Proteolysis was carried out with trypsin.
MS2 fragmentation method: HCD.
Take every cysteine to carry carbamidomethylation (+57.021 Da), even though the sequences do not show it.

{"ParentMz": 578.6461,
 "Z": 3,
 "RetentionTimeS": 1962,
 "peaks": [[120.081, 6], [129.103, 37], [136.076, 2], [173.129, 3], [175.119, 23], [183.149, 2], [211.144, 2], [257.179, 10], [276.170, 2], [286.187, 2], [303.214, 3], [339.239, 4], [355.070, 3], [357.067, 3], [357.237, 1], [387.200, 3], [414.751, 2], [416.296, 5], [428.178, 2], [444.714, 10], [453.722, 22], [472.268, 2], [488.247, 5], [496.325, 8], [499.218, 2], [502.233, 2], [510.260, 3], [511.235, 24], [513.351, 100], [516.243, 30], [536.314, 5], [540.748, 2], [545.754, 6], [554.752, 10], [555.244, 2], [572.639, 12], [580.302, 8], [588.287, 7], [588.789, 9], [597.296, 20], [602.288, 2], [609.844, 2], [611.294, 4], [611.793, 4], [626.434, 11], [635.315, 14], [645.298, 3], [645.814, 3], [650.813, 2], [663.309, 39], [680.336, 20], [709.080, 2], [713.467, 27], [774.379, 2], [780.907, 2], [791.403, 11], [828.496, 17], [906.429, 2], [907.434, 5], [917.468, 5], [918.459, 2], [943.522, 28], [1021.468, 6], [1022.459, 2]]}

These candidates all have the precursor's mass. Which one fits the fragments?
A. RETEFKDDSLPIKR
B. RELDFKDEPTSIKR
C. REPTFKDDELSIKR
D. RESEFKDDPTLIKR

Which one? A, RETEFKDDSLPIKR.

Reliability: almost certain
Annotation: 120.081 -> immonium F; 175.119 -> y1; 183.149 -> int LP-28; 211.144 -> int LP; 257.179 -> y4(2+); 276.170 -> int FK; 286.187 -> y2-17; 303.214 -> y2; 339.239 -> int PIK; 357.237 -> y6(2+); 387.200 -> b3; 414.751 -> y7(2+); 416.296 -> y3; 444.714 -> b7-18(2+); 453.722 -> b7(2+); 472.268 -> y8(2+); 488.247 -> a4; 496.325 -> y4-17; 499.218 -> b4-17; 502.233 -> b8-18(2+); 511.235 -> b8(2+); 513.351 -> y4; 516.243 -> b4; 536.314 -> y9(2+); 545.754 -> b9-18(2+); 554.752 -> b9(2+); 572.639 -> prec-18(3+); 602.288 -> b10-18(2+); 609.844 -> y10(2+); 611.294 -> b10(2+); 611.793 -> b10(2+) M+1; 626.434 -> y5; 635.315 -> a5; 645.298 -> b5-18; 650.813 -> b11-18(2+); 663.309 -> b5; 713.467 -> y6; 774.379 -> b6-17; 780.907 -> y13-17(2+); 791.403 -> b6; 828.496 -> y7; 906.429 -> b7; 943.522 -> y8; 1021.468 -> b8